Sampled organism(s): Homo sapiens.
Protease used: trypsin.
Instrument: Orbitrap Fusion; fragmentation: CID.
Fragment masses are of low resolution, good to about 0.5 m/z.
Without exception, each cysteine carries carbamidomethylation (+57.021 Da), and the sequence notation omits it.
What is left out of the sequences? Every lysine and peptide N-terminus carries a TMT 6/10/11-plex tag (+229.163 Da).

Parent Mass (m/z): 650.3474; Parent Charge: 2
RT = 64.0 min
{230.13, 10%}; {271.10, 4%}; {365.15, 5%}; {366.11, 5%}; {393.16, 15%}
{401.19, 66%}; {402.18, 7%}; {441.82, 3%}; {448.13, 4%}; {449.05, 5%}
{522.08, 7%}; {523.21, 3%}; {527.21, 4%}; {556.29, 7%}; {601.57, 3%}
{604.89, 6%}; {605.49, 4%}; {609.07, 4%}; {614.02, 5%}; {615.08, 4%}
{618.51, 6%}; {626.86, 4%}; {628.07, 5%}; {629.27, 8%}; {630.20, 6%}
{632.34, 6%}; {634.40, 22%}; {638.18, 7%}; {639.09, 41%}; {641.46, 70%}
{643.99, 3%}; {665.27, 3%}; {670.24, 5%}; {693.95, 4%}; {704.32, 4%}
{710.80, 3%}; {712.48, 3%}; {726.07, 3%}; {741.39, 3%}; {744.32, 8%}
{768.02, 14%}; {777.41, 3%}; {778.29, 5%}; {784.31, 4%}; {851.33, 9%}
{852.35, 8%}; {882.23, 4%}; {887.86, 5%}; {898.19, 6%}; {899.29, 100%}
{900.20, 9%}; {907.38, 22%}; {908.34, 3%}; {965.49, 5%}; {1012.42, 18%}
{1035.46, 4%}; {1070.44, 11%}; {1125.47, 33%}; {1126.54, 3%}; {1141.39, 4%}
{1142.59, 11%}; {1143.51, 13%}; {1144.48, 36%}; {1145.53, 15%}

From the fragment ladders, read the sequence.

Precursor at m/z 650.3474 and 2+, hence neutral mass 1298.680 Da.

Start at 19.018 (water plus a proton) and follow the y series from the C-terminus:
y 401.19: +382.17 = a stretch of undetermined residues
y 744.32: +343.13 = a stretch of undetermined residues
y 907.38: +163.06 = Y
Remainder from the last y ion to MH+: 392.31 = Y with the terminal +229.16

b series (read from the N-terminus; start 1.007, a proton):
b1 393.16: +392.15 = Y with the terminal +229.16
b2 556.29: +163.13 = Y
b3 670.24: +113.95 = N
b4 784.31: +114.07 = N
b5 899.29: +114.98 = D
b6 1012.42: +113.13 = L/I
b7 1125.47: +113.05 = L/I
Interval from the last b ion to the full peptide (MH+ less H2O): 156.21 = R

The peptide comes out as YYNNDLLR, calculated mass 1298.682 Da. The ladders do not distinguish L from I.

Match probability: 99%
Marked peaks: y3 at 401.19, y6 at 744.32, y7 at 907.38, b1 at 393.16, b2 at 556.29, b3 at 670.24, b4 at 784.31, b5 at 899.29, b6 at 1012.42, b7 at 1125.47, y2-NH3 at 271.10, b5-NH3 at 882.23, a1 at 365.15, prec-H2O 2+ at 641.46, y3 M+1 at 402.18, b5 M+1 at 900.20, y7 M+1 at 908.34, b7 M+1 at 1126.54